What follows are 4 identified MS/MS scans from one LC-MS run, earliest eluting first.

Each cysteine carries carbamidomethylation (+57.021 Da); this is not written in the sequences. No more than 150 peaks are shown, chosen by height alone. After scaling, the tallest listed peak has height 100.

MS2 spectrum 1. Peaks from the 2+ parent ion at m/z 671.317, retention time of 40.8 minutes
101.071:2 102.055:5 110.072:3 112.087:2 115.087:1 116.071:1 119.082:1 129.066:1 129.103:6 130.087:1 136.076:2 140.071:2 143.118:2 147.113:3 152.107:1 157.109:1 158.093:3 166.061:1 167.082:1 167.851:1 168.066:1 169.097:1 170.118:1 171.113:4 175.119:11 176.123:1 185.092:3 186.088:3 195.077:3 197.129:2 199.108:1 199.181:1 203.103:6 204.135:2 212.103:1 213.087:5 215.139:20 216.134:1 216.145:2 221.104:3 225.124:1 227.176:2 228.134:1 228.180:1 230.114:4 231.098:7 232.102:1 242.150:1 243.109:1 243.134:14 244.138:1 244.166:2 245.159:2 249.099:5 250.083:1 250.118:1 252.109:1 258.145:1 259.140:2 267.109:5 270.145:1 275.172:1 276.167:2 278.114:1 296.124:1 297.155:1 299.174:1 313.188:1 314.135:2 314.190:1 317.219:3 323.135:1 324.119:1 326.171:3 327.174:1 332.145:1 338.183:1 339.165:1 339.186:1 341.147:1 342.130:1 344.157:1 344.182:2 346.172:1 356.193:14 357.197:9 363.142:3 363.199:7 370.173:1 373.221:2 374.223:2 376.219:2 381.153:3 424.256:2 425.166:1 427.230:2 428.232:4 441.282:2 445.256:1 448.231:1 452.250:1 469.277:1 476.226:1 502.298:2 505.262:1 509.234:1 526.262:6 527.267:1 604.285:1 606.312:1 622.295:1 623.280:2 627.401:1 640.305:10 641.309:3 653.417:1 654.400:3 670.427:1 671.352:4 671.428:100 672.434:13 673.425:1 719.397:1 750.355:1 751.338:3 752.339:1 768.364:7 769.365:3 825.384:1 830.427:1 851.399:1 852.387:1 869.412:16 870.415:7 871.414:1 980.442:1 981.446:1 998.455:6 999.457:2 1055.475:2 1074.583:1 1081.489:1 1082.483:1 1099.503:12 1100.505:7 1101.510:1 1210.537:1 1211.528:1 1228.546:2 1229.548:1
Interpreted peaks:
175.119,y1 +R
276.167,y2 +T
363.199,y3 +S
526.262,y4 +Y
640.305,y5 +N
768.364,y6 +Q
869.412,y7 +T
998.455,y8 +E
1099.503,y9 +T
1228.546,y10 +E
243.134,b2 +LE
344.182,b3 +T
157.109,y1-H2O
158.093,y1-NH3
259.140,y2-NH3
346.172,y3-NH3
509.234,y4-NH3
622.295,y5-H2O
623.280,y5-NH3
750.355,y6-H2O
751.338,y6-NH3
851.399,y7-H2O
852.387,y7-NH3
980.442,y8-H2O
1081.489,y9-H2O
1210.537,y10-H2O
225.124,b2-H2O
326.171,b3-H2O
215.139,a2
203.103,internal-ET-CO
212.103,internal-TQ-H2O
213.087,internal-ET-H2O
230.114,internal-TQ
231.098,internal-ET
243.109,internal-QN
250.118,internal-NY-CO
278.114,internal-NY
314.135,internal-TET-H2O
332.145,internal-TET
344.157,internal-TQN
101.071,immonium Q
102.055,immonium E
112.087,immonium R-NH3
136.076,immonium Y
176.123,y1 isotope
216.145,a2 isotope
232.102,internal-ET isotope
244.138,b2 isotope
327.174,b3-H2O isotope
527.267,y4 isotope
641.309,y5 isotope
752.339,y6-NH3 isotope
769.365,y6 isotope
870.415,y7 isotope
871.414,y7 2nd isotope
981.446,y8-H2O isotope
999.457,y8 isotope
1100.505,y9 isotope
1101.510,y9 2nd isotope
1229.548,y10 isotope
Proposed peptide: LETETQNYSTR
Assignment confidence: 0.99
Calculated monoisotopic mass: 1340.6208 Da
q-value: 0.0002

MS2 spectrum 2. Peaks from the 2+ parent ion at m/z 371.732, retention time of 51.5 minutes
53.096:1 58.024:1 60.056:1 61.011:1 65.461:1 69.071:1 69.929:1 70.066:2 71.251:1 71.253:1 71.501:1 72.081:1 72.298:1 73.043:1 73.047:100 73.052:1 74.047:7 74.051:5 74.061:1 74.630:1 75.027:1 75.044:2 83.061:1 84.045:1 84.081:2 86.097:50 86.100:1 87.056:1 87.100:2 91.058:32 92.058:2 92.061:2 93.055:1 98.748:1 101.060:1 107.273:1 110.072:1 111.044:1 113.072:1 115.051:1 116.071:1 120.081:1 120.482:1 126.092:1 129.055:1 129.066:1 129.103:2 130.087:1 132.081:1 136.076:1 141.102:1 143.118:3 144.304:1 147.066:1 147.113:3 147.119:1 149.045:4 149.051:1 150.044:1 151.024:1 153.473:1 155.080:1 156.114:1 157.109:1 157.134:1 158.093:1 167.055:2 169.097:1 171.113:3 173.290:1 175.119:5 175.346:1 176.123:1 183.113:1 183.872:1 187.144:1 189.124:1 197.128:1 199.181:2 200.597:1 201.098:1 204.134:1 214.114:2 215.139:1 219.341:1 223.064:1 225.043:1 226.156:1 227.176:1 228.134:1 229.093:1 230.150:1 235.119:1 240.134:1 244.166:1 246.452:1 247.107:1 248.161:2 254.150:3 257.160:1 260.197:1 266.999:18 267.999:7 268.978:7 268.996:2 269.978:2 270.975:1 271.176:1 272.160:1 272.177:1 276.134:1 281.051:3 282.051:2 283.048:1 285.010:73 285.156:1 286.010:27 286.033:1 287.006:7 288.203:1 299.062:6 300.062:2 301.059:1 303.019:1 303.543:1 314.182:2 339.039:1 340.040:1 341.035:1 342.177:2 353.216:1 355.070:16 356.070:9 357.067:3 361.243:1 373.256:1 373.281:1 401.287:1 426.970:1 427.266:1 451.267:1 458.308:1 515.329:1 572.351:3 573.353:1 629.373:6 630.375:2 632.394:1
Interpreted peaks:
175.119,y1 +R
288.203,y2 +I
401.287,y3 +L
458.308,y4 +G
515.329,y5 +G
572.351,y6 +G
629.373,y7 +G
171.113,b2 +LG
228.134,b3 +G
285.156,b4 +G
342.177,b5 +G
157.109,y1-H2O
158.093,y1-NH3
271.176,y2-NH3
143.118,a2
257.160,a4
314.182,a5
86.097,immonium L/I
87.100,immonium L/I isotope
176.123,y1 isotope
272.177,y2-NH3 isotope
573.353,y6 isotope
630.375,y7 isotope
Proposed peptide: LGGGGLIR
Assignment confidence: 0.98
Calculated monoisotopic mass: 741.4497 Da
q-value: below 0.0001

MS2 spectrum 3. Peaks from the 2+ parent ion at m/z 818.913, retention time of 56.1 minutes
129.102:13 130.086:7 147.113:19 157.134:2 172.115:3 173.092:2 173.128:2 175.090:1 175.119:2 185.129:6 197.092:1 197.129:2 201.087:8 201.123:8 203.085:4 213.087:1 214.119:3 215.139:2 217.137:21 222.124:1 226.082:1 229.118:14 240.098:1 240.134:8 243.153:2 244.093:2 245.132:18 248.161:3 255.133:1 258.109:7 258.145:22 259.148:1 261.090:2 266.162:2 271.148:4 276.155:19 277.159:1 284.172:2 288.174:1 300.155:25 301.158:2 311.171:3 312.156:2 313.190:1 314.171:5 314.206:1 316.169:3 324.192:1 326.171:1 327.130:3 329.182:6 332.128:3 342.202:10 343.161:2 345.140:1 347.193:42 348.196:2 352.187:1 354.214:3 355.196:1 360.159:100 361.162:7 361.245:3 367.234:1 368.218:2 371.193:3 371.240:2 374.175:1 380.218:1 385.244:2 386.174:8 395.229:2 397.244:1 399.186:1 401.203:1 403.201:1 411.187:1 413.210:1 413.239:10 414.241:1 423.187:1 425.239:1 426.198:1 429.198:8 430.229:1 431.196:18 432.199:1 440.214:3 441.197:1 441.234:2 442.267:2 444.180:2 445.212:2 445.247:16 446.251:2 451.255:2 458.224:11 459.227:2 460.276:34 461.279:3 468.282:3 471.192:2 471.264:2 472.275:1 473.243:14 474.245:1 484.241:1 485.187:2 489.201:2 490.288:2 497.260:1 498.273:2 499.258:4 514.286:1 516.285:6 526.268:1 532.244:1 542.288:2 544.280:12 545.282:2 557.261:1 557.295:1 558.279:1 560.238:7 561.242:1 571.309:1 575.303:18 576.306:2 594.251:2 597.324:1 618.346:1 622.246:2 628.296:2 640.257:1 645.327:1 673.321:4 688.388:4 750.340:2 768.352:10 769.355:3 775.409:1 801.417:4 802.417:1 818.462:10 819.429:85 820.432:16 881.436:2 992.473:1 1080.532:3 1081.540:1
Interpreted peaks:
147.113,y1 +K
284.172,y2 +H
413.210,y3 +E
768.352,y6 +PEE
881.436,y7 +I
1080.532,y9 +AQ
214.119,b2 +VN
343.161,b3 +E
557.295,b5 +TL
129.102,y1-H2O
130.086,y1-NH3
266.162,y2-H2O
750.340,y6-H2O
992.473,y8-NH3
197.092,b2-NH3
426.198,b4-H2O
769.355,y6 isotope
1081.540,y9 isotope
Proposed peptide: VNETLAQIPEEEHK
Assignment confidence: 0.90
Calculated monoisotopic mass: 1635.8104 Da
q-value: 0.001

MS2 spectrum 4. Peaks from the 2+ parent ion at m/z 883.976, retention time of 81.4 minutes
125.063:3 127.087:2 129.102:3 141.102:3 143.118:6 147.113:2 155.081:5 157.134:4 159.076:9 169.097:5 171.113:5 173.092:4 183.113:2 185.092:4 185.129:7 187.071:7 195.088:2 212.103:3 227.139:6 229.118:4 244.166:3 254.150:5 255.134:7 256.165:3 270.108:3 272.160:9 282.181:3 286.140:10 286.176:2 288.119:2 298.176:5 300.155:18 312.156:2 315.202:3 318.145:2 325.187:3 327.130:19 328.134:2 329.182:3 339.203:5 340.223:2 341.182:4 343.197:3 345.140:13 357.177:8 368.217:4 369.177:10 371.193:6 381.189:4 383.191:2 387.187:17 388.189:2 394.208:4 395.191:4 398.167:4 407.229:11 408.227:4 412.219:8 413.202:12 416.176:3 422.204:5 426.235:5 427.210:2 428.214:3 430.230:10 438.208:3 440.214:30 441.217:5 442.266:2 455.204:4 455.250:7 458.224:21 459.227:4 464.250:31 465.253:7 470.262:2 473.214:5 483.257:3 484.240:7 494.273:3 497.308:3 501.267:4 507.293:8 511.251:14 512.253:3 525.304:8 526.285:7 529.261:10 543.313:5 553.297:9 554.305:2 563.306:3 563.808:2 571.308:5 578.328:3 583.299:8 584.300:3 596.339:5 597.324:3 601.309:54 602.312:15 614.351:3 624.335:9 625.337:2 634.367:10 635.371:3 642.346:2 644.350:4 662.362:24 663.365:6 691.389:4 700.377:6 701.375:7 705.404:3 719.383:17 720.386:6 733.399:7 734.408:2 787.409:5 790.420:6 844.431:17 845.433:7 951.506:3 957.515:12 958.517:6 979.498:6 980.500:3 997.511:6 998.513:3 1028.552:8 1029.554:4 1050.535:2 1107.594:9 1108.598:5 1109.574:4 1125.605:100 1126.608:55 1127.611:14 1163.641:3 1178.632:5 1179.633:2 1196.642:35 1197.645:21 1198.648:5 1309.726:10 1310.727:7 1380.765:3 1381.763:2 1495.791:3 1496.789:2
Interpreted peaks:
147.113,y1 +K
407.229,y3 +PY
464.250,y4 +G
601.309,y5 +H
700.377,y6 +V
787.409,y7 +S
844.431,y8 +G
957.515,y9 +L
1028.552,y10 +A
1125.605,y11 +P
563.306,y11^2
1196.642,y12 +A
1309.726,y13 +L
1380.765,y14 +A
1495.791,y15 +D
159.076,b2 +TG
272.160,b3 +I
387.187,b4 +D
458.224,b5 +A
571.308,b6 +L
642.346,b7 +A
129.102,y1-H2O
1107.594,y11-H2O
1178.632,y12-H2O
254.150,b3-H2O
369.177,b4-H2O
440.214,b5-H2O
553.297,b6-H2O
624.335,b7-H2O
244.166,a3
430.230,a5
543.313,a6
614.351,a7
127.087,internal-GP-CO
141.102,internal-AP-CO
143.118,internal-GI-CO
155.081,internal-GP
157.134,internal-AL-CO
169.097,internal-AP
171.113,internal-GI
185.129,internal-AL
187.071,internal-DA
195.088,internal-HG
229.118,internal-ID
256.165,internal-ALA
282.181,internal-LAP
286.140,internal-GID
300.155,internal-IDA
318.145,internal-GPY
329.182,internal-ALGS
339.203,internal-PALG
357.177,internal-GIDA
371.193,internal-DALA
381.189,internal-GSVH
426.235,internal-PALGS
455.204,internal-HGPY
525.304,internal-PALGSV
388.189,b4 isotope
441.217,b5-H2O isotope
459.227,b5 isotope
465.253,y4 isotope
554.305,b6-H2O isotope
563.808,y11^2 isotope
602.312,y5 isotope
625.337,b7-H2O isotope
845.433,y8 isotope
958.517,y9 isotope
1029.554,y10 isotope
1108.598,y11-H2O isotope
1126.608,y11 isotope
1127.611,y11 2nd isotope
1179.633,y12-H2O isotope
1197.645,y12 isotope
1198.648,y12 2nd isotope
1310.727,y13 isotope
1381.763,y14 isotope
1496.789,y15 isotope
Proposed peptide: TGIDALAPALGSVHGPYK
Assignment confidence: 0.99
Calculated monoisotopic mass: 1765.9363 Da
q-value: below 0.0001

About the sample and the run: Sample: Staphylococcus aureus. Sample conditions: strain: SA191REV (sequence type 239); material: cells; medium: LB. The digesting enzyme was trypsin. Instrument used: Q Exactive HF.